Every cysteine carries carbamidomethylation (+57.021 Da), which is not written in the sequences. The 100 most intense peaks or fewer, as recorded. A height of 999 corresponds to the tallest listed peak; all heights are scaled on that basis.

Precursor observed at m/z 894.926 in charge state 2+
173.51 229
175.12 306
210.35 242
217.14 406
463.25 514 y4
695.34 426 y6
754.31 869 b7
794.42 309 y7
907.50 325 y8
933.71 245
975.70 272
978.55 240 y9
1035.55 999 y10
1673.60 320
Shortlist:
#1 [Gln->pyro-Glu]-QGNEDNLGAIVTMTQSK (90%)
Modifications: cyclisation to pyroglutamate on the N-terminus
Formula: C73H121N21O29S
Calculated mass: 1787.8360 Da
Protein: Coiled-coil domain-containing protein 12 (LOC113500480, A0A7E5WA72)
Organism: Trichoplusia ni
Neutral mass: 1787.837 Da
Stretches of unproven order: Q1-L7, T12-M13, T14-K17

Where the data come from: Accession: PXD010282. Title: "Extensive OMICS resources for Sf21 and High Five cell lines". The study covers Spodoptera frugiperda and Trichoplusia ni. Recorded for this sample: strain: High Five; material: cells; extract: tryptic peptides, high pH reversed-phase prefractionated; method: MaxQuant Andromeda peak list, HCD FTMS. The digestion used trypsin. Fragment peaks have been charge-reduced to 1+ wherever their charge could be determined.